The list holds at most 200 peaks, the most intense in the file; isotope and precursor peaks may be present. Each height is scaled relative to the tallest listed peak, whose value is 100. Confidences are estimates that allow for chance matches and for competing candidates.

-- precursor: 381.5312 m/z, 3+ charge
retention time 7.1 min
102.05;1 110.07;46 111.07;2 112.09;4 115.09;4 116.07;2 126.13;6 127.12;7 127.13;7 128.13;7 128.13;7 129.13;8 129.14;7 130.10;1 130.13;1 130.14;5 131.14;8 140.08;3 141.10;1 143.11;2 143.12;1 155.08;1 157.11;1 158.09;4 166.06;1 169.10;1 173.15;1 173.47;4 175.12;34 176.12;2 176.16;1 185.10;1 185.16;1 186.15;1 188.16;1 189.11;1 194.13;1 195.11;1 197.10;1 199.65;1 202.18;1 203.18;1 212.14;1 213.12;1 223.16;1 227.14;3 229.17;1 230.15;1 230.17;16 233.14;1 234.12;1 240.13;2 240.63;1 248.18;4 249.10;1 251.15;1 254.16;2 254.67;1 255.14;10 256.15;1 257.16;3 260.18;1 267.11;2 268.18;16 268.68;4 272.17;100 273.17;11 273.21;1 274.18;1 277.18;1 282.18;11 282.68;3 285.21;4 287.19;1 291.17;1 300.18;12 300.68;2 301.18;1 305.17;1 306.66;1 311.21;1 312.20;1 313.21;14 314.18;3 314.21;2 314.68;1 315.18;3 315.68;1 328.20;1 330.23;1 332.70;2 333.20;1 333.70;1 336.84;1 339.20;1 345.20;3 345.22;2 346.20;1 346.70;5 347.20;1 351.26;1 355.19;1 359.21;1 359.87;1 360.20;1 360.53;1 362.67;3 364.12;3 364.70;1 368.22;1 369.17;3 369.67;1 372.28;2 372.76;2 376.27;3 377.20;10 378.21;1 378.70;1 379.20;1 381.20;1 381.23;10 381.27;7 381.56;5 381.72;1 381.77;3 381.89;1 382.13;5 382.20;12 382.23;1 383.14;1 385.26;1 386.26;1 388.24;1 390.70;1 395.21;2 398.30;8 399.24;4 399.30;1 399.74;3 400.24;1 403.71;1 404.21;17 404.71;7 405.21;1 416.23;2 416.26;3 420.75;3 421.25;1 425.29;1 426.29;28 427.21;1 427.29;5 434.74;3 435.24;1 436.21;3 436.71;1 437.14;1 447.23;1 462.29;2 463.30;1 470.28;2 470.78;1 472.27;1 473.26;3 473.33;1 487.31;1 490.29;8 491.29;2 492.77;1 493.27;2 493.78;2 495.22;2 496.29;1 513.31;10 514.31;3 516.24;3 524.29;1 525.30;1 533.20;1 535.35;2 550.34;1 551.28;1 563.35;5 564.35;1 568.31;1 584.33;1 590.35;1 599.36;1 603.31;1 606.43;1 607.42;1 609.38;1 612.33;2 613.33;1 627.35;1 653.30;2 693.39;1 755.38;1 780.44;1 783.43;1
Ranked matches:
#1 [+229.1629]-M[+15.9949]LHEDPR (prob. 98%)
Bond coverage: 6 of 6
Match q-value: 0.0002
Protein's organism: Chaetomium thermophilum
Observed mass: 1141.572 Da
Explained peaks: 102.05 immonium E | 110.07 immonium H | 111.07 immonium H M+1 | 112.09 immonium R-NH3 | 126.13 reporter | 127.12 reporter | 127.13 reporter | 128.13 reporter | 128.13 reporter | 129.13 reporter | 129.14 reporter | 130.13 reporter | 130.14 reporter | 131.14 reporter | 157.11 y1-H2O | 158.09 y1-NH3 | 175.12 y1 | 176.12 y1 M+1 | 223.16 LH-CO internal | 230.17 cleaved tag | 249.10 HE-H2O internal | 251.15 LH internal | 254.16 y2-H2O | 255.14 y2-NH3 | 256.15 y2-NH3 M+1 | 267.11 HE internal | 272.17 y2 | 273.17 y2 M+1 | 274.18 y2 M+2 | 305.17 b3-H2O(2+) | 314.18 b3(2+) | 314.68 b3(2+) M+1 | 360.20 parent-CH4SO(3+) | 360.53 parent-CH4SO(3+) M+1 | 364.12 HED-H2O internal | 377.20 b1 | 378.21 b1 M+1 | 378.70 b4(2+) | 379.20 b4(2+) M+1 | 382.13 HED internal | 383.14 HED internal M+1 | 426.29 b2-CH4SO | 427.21 b5-H2O(2+) | 427.29 b2-CH4SO M+1 | 436.21 b5(2+) | 436.71 b5(2+) M+1 | 462.29 a2 | 463.30 a2 M+1 | 490.29 b2 | 491.29 b2 M+1 | 495.22 LHED internal | 516.24 y4 | 563.35 b3-CH4SO | 564.35 b3-CH4SO M+1 | 599.36 a3 | 627.35 b3 | 653.30 y5
Likely also present: [+229.1629]-DAGRPAAVR (3+), giving 345.22 y3 | 416.23 b2 | 416.26 y4 | 473.26 b3 | 513.31 y5

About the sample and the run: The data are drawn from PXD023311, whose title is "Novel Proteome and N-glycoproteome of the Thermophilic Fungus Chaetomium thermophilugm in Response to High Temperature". Taxonomy: Thermochaetoides thermophila. Sample conditions: strain: CGMCC 3.17990; material: mycelium; medium: CCM medium; time: 3 days growth; temperature: 30, 50 and 55 °C mixed in one TMT set; fraction: 3. Digestion: trypsin. Instrument used: Q Exactive Plus. Fragmentation used: HCD.